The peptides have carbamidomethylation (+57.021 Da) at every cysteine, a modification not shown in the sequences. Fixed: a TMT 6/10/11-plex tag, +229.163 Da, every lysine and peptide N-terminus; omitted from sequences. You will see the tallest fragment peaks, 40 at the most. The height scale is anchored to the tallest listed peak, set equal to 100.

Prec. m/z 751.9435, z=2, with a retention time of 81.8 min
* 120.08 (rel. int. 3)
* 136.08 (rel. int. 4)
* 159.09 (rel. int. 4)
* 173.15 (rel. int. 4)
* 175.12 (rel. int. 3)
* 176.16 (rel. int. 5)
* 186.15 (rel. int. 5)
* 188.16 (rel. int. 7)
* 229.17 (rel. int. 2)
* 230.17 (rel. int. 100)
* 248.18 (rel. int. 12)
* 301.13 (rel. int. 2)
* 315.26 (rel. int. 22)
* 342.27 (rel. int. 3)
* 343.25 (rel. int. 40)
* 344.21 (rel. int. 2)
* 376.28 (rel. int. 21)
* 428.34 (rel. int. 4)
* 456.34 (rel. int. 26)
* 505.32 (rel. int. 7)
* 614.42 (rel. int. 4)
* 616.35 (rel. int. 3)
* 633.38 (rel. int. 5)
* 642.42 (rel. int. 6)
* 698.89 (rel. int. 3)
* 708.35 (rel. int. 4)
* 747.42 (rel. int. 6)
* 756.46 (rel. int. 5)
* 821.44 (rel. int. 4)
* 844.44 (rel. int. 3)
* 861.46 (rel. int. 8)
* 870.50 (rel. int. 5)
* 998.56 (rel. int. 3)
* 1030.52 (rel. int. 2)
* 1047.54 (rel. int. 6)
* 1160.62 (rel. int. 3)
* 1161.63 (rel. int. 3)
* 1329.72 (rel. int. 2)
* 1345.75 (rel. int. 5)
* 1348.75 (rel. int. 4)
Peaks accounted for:
| m/z | ion |
|---|---|
| 159.09 | Imm-W |
| 230.17 | whole tag |
| 301.13 | int WN |
| 315.26 | a1 |
| 343.25 | b1 |
| 376.28 | y1 |
| 428.34 | a2 |
| 456.34 | b2 |
| 505.32 | y2 |
| 614.42 | a3 |
| 616.35 | y3-NH3 |
| 633.38 | y3 |
| 642.42 | b3 |
| 747.42 | y4 |
| 756.46 | b4 |
| 844.44 | y5-NH3 |
| 861.46 | y5 |
| 870.50 | b5 |
| 998.56 | b6 |
| 1030.52 | y6-NH3 |
| 1047.54 | y6 |
| 1160.62 | y7 |
| 1161.63 | y7 13C |
Hits:
* LLWNNQEK, probability 99%
PTMs: only the fixed ones
Chemical formula: C63[13C]8H113N15[15N]2O18
Calculated monoisotopic mass: 1501.8659 Da
Precursor mass error: +4.4 ppm
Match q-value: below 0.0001
Source protein: Neurofibromin (Nf1, Q04690)
Position in protein: 1512-1519
Protein's organism: Mus musculus
Order not fixed by the main ion series: none

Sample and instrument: Sampled organism(s): Mus musculus. Cleaved with trypsin. Recorded on Orbitrap Fusion Lumos.